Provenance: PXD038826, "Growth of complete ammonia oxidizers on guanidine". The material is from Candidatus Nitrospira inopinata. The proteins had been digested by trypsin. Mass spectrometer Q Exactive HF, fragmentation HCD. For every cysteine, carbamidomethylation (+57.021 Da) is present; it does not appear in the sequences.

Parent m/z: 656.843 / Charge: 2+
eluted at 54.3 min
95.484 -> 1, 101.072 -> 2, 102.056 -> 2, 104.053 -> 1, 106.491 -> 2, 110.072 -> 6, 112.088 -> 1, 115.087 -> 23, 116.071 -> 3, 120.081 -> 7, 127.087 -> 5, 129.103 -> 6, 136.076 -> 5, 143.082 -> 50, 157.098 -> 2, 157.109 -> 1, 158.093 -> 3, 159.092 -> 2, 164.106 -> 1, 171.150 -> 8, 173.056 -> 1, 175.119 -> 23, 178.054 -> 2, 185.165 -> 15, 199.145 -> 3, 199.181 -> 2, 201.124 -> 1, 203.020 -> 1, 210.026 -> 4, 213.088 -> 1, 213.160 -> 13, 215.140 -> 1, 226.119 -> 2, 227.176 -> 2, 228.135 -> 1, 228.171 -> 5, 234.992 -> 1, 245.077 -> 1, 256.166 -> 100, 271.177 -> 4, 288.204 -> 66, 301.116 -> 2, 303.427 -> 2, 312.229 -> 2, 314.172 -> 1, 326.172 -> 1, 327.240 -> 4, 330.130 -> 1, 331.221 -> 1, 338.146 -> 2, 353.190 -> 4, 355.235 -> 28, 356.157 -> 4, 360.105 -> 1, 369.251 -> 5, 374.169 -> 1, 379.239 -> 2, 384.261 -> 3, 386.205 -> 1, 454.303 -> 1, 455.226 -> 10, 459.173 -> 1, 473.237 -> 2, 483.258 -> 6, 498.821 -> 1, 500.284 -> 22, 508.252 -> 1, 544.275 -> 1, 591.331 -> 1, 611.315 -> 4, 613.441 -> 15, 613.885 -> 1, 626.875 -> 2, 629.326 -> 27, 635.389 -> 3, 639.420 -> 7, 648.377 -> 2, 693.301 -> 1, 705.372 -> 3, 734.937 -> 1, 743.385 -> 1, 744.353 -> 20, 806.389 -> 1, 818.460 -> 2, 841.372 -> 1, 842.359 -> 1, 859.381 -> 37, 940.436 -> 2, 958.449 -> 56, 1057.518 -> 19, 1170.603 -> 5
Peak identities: y1 +R = 175.119; y2 +I = 288.204; y4 +PD = 500.284; y5 +E = 629.326; y6 +D = 744.353; y7 +D = 859.381; y8 +V = 958.449; y9 +V = 1057.518; y10 +L = 1170.603; b1 +(+43.01)-V = 143.082; b2 +L = 256.166; b3 +V = 355.235; b4 +V = 454.303; y1-H2O = 157.109; y1-NH3 = 158.093; y2-NH3 = 271.177; y3-NH3 = 386.205; y4-NH3 = 483.258; y5-H2O = 611.315; y7-H2O = 841.372; y7-NH3 = 842.359; y8-H2O = 940.436; a1 = 115.087; a2 = 228.171; a3 = 327.240; internal VV-CO = 171.150; internal LV-CO = 185.165; internal VV = 199.145; internal PD = 213.088; internal LV = 213.160; internal DE = 245.077; internal LVV = 312.229; internal VVD = 314.172; internal PDI = 326.172; internal VDD = 330.130; internal DDE = 360.105; internal VDDE = 459.173; Imm-E = 102.056; Imm-R-NH3 = 112.088
Candidate sequences:
1. (+43.01)-VLVVDDEPDIR: 0.90
Modifications: carbamylation on the N-terminus; Formula: C56H93N15O21; Calculated monoisotopic mass: 1311.6670 Da; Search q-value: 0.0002; From protein: Putative Response regulator, CheY-like (NITINOP_1548, A0A0S4KVV2); Position in protein: 19-29